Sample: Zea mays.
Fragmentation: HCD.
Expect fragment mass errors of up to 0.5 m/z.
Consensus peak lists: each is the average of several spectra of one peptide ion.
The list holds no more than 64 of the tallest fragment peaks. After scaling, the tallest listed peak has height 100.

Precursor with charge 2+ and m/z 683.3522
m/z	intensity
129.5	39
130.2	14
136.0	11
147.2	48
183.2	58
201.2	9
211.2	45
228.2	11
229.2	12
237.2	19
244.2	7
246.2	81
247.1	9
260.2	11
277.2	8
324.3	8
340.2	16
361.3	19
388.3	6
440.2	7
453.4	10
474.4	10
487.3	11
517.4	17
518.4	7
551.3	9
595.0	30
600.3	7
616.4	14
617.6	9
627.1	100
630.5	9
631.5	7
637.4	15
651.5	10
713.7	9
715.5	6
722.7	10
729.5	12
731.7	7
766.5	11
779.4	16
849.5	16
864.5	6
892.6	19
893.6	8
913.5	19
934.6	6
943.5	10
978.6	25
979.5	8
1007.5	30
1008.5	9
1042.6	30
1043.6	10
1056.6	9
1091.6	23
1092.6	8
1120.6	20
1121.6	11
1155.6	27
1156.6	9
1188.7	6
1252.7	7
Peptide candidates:
  LPLEM[Oxidation]EYIDVK: 99%
Mods: oxidation on M5
Chemical formula: C62H100N12O20S
Calculated monoisotopic mass: 1364.6898 Da
Intensity explained: 57%
Source protein: Methylthioribose-1-phosphate isomerase (IDI2, B6TZD1)
Position in protein: 25-35
Protein's organism: Zea mays
Fragment ions:
130.2 y1-NH3
147.2 y1
183.2 a2
211.2 b2
228.2 y2-H2O
229.2 y2-NH3
246.2 y2
324.3 b3
361.3 y3
453.4 b4
474.4 y4
600.3 b5
627.1 y10++
637.4 y5
729.5 b6
766.5 y6
864.5 a7
892.6 b7
893.6 b7 M+1
913.5 y7
1042.6 y8
1043.6 y8 M+1
1120.6 b9
1121.6 b9 M+1
1155.6 y9
1156.6 y9 M+1
1252.7 y10